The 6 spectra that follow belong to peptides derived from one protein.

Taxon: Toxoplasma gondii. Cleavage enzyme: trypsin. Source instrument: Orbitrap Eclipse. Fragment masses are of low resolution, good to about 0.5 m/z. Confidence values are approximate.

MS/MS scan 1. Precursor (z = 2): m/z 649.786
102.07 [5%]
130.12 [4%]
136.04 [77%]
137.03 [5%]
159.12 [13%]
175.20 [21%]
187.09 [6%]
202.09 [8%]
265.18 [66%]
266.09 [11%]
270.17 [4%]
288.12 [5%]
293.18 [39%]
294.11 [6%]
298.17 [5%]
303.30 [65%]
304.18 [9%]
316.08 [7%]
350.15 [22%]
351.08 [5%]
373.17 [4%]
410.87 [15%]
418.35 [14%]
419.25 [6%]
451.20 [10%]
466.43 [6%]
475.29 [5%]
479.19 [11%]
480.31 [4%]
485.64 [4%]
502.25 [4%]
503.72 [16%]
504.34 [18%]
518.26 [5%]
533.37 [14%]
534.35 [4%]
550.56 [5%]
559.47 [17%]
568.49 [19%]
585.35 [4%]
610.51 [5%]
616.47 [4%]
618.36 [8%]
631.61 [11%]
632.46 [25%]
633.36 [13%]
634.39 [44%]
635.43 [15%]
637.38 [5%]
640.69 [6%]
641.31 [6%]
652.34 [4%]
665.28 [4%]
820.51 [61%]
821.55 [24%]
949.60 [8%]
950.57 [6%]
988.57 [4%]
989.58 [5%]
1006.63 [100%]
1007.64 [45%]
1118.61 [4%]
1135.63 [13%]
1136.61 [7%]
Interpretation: YEGEWTDDKR, confident, 99%
Fragment matches: {"imm(W)": 159.12, "y1": 175.20, "a2": 265.18, "b2": 293.18, "y2": 303.30, "b3": 350.15, "b3+i": 351.08, "y6²⁺": 410.87, "y3": 418.35, "a4": 451.20, "y7²⁺": 475.29, "b4": 479.19, "b4+i": 480.31, "y8²⁺": 503.72, "y4": 533.37, "y4+i": 534.35, "y9-H2O²⁺": 559.47, "y9²⁺": 568.49, "y5-H2O": 616.47, "y5": 634.39, "y5+i": 635.43, "a5": 637.38, "b5": 665.28, "y6": 820.51, "y6+i": 821.55, "y7": 949.60, "y7+i": 950.57, "y8-H2O": 988.57, "y8-NH3": 989.58, "y8": 1006.63, "y8+i": 1007.64, "y9-NH3": 1118.61, "y9": 1135.63, "y9+i": 1136.61}

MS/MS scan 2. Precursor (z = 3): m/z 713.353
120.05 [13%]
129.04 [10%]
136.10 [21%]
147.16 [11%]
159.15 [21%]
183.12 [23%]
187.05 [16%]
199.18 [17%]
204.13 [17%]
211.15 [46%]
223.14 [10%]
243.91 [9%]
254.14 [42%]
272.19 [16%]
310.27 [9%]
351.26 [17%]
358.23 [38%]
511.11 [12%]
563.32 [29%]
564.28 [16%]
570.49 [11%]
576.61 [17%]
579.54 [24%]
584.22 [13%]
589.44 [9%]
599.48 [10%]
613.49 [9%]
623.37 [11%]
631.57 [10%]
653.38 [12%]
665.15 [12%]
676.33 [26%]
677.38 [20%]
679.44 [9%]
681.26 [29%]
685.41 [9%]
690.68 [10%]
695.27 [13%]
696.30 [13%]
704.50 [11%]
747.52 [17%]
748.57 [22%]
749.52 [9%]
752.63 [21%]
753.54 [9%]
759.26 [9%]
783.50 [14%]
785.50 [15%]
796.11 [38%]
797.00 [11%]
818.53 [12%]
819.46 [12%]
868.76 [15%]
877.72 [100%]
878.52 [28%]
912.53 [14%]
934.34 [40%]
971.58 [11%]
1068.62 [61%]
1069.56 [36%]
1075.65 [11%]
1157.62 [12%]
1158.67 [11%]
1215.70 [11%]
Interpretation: GTLIYSGNEKYEGEFVFGK, confident, 99%
Fragment matches: {"imm(F)": 120.05, "y1-H2O": 129.04, "imm(Y)": 136.10, "y1": 147.16, "b2": 159.15, "y2-NH3": 187.05, "y2": 204.13, "b3-H2O": 254.14, "b3": 272.19, "y3": 351.26, "y13²⁺": 752.63, "y7": 783.50, "y14²⁺": 796.11, "y15²⁺": 877.72, "y8": 912.53, "y16²⁺": 934.34, "y9": 1075.65}

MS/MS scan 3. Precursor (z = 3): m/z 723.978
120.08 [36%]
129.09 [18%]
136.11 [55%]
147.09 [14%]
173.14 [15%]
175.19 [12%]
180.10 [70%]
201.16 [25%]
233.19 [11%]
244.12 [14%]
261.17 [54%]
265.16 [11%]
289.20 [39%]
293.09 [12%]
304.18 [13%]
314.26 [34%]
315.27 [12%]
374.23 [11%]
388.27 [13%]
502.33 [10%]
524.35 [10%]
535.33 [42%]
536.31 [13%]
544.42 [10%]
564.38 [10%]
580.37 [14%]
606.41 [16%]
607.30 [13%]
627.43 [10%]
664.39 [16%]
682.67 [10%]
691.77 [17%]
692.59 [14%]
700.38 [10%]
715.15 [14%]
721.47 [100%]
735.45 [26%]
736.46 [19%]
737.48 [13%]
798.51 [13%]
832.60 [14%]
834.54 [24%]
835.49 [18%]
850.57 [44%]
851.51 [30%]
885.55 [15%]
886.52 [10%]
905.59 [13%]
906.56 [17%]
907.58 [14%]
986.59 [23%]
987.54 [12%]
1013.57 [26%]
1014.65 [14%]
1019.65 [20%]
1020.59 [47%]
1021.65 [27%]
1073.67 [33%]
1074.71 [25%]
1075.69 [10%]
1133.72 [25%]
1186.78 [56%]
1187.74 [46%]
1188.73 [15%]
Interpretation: GVFYC[+57.0215]AEDGSAYEGEFVGGR, confident, 99%
Fragment matches: {"imm(F)": 120.08, "a2": 129.09, "imm(Y)": 136.11, "y1": 175.19, "y3": 289.20, "b3": 304.18, "b5²⁺": 314.26, "y4": 388.27, "y5": 535.33, "y5+i": 536.31, "b5": 627.43, "y6": 664.39, "y7": 721.47, "y8": 850.57, "y8+i": 851.51, "y9": 1013.57, "y9+i": 1014.65}

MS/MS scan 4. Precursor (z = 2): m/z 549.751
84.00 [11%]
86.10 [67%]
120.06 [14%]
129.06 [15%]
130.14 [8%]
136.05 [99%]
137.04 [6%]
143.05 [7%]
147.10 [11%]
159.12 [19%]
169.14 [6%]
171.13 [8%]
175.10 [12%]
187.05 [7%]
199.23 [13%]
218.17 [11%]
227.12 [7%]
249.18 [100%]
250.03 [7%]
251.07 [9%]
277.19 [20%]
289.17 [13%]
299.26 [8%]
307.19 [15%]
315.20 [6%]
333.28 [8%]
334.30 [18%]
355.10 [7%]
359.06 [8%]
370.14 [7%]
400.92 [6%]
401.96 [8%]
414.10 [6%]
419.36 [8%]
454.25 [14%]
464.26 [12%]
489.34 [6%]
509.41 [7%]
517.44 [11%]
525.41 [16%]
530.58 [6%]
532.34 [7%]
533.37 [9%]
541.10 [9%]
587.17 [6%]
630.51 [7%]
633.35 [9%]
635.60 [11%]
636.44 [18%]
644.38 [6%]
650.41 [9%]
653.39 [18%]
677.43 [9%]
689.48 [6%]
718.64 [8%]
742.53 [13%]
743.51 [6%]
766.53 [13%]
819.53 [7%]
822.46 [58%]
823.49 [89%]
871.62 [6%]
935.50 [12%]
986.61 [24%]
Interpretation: YIGDWMDAK, confident, 99%
Fragment matches: {"imm(L/I)": 86.10, "y1": 147.10, "imm(W)": 159.12, "y2": 218.17, "a2": 249.18, "b2": 277.19, "y3-H2O": 315.20, "y3": 333.28, "b3": 334.30, "y4": 464.26, "prec-H2O²⁺": 541.10, "y5-NH3": 633.35, "y5": 650.41, "b6": 766.53, "y7": 822.46, "y8": 935.50}

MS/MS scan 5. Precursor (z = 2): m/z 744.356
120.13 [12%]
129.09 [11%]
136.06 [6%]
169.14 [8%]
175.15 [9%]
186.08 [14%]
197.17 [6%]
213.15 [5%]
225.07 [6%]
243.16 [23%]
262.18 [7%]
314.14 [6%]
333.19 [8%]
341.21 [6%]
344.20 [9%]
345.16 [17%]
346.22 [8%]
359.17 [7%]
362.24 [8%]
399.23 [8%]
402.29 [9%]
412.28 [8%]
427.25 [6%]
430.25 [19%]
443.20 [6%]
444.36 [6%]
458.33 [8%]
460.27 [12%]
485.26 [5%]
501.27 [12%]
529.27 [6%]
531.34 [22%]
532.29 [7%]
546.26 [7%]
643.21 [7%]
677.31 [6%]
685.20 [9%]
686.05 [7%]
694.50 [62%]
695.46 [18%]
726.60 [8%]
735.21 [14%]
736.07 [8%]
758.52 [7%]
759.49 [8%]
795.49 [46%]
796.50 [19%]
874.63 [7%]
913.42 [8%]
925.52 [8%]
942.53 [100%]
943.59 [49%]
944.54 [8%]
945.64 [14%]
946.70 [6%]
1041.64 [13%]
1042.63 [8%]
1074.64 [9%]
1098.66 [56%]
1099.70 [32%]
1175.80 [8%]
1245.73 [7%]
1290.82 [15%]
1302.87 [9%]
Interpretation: ANGFGVFTYANGNR, confident, 99%
Fragment matches: {"imm(F)": 120.13, "imm(Y)": 136.06, "b2-NH3": 169.14, "y1": 175.15, "b2": 186.08, "b3-H2O": 225.07, "b3": 243.16, "y3": 346.22, "a4": 362.24, "b5-NH3": 430.25, "y4-NH3": 443.20, "y4": 460.27, "b6-NH3": 529.27, "y5": 531.34, "y5+i": 532.29, "b6": 546.26, "y6-NH3": 677.31, "y6": 694.50, "y6+i": 695.46, "prec-H2O²⁺": 735.21, "y7": 795.49, "y7+i": 796.50, "y8-NH3": 925.52, "y8": 942.53, "y8+i": 943.59, "y9": 1041.64, "y9+i": 1042.63, "y10": 1098.66, "y10+i": 1099.70, "y11": 1245.73, "y12": 1302.87}

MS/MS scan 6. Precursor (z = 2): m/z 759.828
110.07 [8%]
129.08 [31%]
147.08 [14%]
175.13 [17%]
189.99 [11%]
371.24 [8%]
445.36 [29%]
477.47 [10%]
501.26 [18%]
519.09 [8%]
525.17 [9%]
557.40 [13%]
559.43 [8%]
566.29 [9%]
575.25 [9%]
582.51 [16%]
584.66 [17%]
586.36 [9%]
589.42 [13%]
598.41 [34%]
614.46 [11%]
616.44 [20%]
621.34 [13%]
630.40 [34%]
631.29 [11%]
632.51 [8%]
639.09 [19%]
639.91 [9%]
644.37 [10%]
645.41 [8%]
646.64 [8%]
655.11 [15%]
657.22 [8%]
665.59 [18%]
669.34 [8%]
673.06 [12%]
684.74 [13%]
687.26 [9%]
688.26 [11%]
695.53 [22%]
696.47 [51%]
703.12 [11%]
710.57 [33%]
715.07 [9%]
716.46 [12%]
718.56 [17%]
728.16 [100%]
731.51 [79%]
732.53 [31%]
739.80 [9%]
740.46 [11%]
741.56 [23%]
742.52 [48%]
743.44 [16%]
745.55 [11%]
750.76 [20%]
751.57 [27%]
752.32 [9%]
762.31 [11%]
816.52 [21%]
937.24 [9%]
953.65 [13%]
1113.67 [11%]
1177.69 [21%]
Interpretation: [+42.0106]-M[+15.9949]ESC[+57.0215]HAYHGQIK, confident, 99%
Fragment matches: {"imm(H)": 110.07, "y1-H2O": 129.08, "y1": 147.08, "b1": 189.99, "y3-NH3": 371.24, "y4": 445.36, "y8²⁺": 477.47, "y9²⁺ or b9-H2O²⁺": 557.40, "b4": 566.29, "y5": 582.51, "b10²⁺": 630.40, "y11²⁺": 665.59, "b5": 703.12, "y6": 745.55, "prec-H2O²⁺": 750.76, "y7": 816.52, "b7": 937.24, "y8": 953.65, "y9": 1113.67}

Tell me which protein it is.
Membrane occupation and recognition nexus protein MORN1 (MORN1, A0A125YJY8).

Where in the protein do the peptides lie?
MESCHAYHGQIK (1-12), GTLIYSGNEKYEGEFVFGK (20-38), YIGDWMDAK (242-250), ANGFGVFTYANGNR (274-287), YEGEWTDDKR (288-297), GVFYCAEDGSAYEGEFVGGR (301-320).

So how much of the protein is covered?
Covered residues: 84/363 (23%).